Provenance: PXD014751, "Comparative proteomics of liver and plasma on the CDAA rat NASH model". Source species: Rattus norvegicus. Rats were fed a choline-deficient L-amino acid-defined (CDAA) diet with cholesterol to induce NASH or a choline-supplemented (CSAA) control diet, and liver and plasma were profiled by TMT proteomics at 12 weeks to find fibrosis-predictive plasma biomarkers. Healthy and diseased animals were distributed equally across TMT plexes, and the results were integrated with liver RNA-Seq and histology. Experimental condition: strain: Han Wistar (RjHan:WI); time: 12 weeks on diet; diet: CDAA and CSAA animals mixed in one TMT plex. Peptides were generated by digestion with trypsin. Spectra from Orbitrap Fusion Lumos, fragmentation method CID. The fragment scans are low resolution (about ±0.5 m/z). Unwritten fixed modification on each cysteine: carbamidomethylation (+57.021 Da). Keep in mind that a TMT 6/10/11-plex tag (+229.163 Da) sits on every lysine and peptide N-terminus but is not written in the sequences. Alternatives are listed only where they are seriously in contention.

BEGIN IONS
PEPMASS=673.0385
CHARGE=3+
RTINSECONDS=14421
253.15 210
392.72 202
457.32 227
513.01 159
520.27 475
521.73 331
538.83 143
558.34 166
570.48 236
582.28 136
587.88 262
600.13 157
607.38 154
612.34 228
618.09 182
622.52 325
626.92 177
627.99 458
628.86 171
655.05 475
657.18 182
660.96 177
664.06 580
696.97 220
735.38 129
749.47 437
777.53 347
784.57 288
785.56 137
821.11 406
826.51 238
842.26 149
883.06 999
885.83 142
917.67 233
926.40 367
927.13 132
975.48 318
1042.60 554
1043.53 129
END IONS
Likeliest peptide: TVQLIEEPITGSPGLSF (strong)
Elemental formula: C89[13C]4H150N19[15N]O29
Mass error: -2.2 ppm
Precursor neutral mass: 2016.094 Da
Peptide ends: one end was not made by the enzyme
Assignments: b15²⁺ = 883.06 | b7 = 1042.60 | y5 = 520.27 | b12²⁺ = 749.47 | b16²⁺ = 926.40 | y10 = 975.48 | b5 = 784.57 | b14²⁺ = 826.51 | b8²⁺ = 570.48 | b16-H2O²⁺ = 917.67 | b6²⁺ = 457.32 | b11-H2O²⁺ = 696.97 | y2 = 253.15 | b5²⁺ = 392.72 | b9-H2O²⁺ = 618.09 | b9²⁺ = 626.92 | b3 = 558.34 | y6 = 607.38 | b5 iso1 = 785.56 | b7 iso1 = 1043.53